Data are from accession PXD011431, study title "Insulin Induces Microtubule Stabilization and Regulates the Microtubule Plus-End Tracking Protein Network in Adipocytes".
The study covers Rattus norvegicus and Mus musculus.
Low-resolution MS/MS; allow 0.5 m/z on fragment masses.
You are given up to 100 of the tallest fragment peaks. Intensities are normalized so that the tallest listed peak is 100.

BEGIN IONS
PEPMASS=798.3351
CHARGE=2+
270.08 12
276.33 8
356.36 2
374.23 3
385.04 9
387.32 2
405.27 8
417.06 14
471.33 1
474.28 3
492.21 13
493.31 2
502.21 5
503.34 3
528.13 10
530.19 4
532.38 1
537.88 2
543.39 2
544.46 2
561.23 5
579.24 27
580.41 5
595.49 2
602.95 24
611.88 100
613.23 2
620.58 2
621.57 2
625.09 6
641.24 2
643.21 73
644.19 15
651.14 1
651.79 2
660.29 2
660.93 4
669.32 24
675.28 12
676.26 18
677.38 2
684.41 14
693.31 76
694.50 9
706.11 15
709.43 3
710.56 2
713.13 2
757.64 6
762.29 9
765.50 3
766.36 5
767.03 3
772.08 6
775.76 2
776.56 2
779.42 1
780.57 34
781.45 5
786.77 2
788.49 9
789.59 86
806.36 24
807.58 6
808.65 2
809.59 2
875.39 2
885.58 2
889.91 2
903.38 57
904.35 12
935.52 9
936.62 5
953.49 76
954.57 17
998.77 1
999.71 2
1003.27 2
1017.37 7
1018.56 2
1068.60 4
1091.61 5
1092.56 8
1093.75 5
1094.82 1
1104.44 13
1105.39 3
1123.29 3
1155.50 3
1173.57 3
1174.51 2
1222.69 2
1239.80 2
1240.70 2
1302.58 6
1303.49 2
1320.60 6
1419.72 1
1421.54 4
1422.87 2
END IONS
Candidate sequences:
  (-17.03)-QM(+15.99)DPGDFINSSETR (0.99)
Mods: ammonia loss on the N-terminus and oxidation on M2
Mass error: -0.8 ppm
Explained intensity: 75%
Backbone bonds with an ion: 11 of 13
Residues the ladder does not order: Q1-M2, P4-G5
Assignments:
y2	276.33
b3	374.23
y3	405.27
y4-H2O	474.28
y4	492.21
y4 isotope	493.31
b5	528.13
y5-H2O	561.23
y5	579.24
y5 isotope	580.41
y11-H2O++	602.95
y11++	611.88
b6-H2O	625.09
b6	643.21
b6 isotope	644.19
y12++	669.32
y6-H2O	675.28
y6-NH3	676.26
y6-NH3 isotope	677.38
y6	693.31
y6 isotope	694.50
a7	762.29
parent-H2O++	789.59
y7	806.36
a8	875.39
b8	903.38
b8 isotope	904.35
y8-H2O	935.52
y8-H2O isotope	936.62
y8	953.49
y8 isotope	954.57
b9	1017.37
b9 isotope	1018.56
y9	1068.60
b10	1104.44
b10 isotope	1105.39
b11-H2O	1173.57
b12-H2O	1302.58
b13	1421.54